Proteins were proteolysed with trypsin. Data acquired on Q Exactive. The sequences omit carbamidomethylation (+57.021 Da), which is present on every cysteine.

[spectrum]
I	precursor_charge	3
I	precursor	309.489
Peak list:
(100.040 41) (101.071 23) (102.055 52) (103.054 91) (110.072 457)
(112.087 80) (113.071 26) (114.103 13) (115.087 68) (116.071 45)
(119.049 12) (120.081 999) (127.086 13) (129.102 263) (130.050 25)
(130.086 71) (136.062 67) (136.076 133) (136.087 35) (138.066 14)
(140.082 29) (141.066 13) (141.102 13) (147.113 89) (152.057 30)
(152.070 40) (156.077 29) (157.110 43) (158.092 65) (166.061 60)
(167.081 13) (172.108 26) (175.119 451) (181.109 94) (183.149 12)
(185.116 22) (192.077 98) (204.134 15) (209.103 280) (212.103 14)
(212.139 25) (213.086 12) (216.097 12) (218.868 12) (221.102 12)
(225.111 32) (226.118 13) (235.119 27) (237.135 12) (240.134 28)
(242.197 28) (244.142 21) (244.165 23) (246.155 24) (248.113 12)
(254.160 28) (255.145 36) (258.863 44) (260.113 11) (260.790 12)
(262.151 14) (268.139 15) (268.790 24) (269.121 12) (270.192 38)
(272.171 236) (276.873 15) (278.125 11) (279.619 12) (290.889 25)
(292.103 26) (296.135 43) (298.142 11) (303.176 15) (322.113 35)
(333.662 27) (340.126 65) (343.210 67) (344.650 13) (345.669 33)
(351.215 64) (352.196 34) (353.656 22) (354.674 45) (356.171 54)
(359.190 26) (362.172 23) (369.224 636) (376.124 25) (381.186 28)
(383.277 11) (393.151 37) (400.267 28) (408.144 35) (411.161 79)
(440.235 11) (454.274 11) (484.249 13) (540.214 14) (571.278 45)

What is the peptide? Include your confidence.
FAHSDPPR, probability 99%

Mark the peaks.
  120.081 imm(F)
  369.224 y3
  110.072 imm(H)
  175.119 y1
  209.103 int(AH)
  272.171 y2
  181.109 int(AH-CO)
  112.087 imm(R-NH3)
  411.161 int(AHSD)
  158.092 y1-NH3
  340.126 int(HSD)
  351.215 y3-H2O
  356.171 b3
  354.674 y6++
  571.278 y5
  157.110 y1-H2O
  296.135 int(AHS)
  255.145 y2-NH3
  322.113 int(HSD-H2O)
  352.196 y3-NH3
  345.669 y6-H2O++
  381.186 y7-H2O++
  254.160 y2-H2O
  185.116 y3++
  540.214 b5-H2O
  484.249 y4
  279.619 b5++
  213.086 int(DP)
  278.125 int(AHS-H2O)

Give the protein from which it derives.
WASP-like protein las17p (NCU07438, Q7SF15), residues 336 to 343.

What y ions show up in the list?
y1, y2, y3, y4, y5 and y6.